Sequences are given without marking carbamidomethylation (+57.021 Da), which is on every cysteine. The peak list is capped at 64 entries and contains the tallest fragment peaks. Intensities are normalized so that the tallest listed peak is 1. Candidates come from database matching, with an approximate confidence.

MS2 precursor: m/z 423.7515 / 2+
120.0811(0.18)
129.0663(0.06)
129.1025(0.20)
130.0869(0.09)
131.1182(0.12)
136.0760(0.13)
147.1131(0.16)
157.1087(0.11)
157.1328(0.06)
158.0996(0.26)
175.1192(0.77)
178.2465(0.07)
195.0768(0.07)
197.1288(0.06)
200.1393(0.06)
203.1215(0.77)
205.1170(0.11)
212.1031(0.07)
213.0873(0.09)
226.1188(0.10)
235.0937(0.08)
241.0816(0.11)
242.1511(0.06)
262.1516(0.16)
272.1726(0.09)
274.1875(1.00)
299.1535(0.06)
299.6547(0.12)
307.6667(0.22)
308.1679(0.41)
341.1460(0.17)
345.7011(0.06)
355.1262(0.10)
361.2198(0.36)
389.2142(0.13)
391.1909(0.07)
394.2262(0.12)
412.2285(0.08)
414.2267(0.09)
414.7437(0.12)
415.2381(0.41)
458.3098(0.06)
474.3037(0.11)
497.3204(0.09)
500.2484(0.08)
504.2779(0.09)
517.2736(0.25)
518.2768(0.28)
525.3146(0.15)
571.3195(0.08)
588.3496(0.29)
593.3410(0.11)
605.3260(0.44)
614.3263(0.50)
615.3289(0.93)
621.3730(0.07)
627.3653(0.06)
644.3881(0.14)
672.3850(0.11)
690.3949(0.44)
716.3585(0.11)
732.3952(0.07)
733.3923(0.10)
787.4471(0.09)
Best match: RPGTLFR
Probability correct: 95%
Calculated mass: 845.4872 Da
Bond coverage: 5 of 6
Ions assigned: y1 (175.1192); y6 (690.3949); prec-17(2+) (415.2381); immonium F (120.0811); b5 (525.3146); a6 (644.3881); prec-18(2+) (414.7437); y1-18 (157.1087); y5 (593.3410); b6 (672.3850); a5 (497.3204); b4 (412.2285); y6(2+) (345.7011)

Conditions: The sample is from Moorella thermoacetica ATCC 39073. The protein sample was treated with trypsin for digestion. Recorded with HCD fragmentation (instrument: Orbitrap Fusion Lumos).